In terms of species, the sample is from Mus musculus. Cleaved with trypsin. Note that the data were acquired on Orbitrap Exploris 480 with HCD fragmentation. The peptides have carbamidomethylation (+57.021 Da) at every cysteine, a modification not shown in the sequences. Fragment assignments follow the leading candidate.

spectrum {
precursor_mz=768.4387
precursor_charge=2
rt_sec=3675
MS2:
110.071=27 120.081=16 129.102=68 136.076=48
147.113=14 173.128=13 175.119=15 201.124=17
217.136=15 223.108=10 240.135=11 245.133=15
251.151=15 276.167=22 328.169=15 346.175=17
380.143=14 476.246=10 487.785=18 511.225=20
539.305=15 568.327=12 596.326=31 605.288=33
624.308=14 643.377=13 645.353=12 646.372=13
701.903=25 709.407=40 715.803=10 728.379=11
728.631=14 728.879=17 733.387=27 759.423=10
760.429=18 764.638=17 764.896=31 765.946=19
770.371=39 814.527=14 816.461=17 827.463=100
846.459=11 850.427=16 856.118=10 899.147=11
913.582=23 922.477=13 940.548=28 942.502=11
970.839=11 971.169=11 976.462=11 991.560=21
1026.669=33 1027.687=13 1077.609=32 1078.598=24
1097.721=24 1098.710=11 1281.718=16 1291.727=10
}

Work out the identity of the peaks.
110.071 (imm H), 129.102 (y1-18), 147.113 (y1), 217.136 (a2), 245.133 (b2), 328.169 (b3-18), 346.175 (b3), 539.305 (y10^2), 568.327 (a5), 596.326 (b5), 643.377 (y6), 646.372 (y12^2), 709.407 (b6), 759.423 (p-18^2), 827.463 (y8), 940.548 (y9), 1077.609 (y10), 1291.727 (y12)

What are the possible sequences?
MITIHLPSPVTAQK, 0.99

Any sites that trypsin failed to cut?
There are none.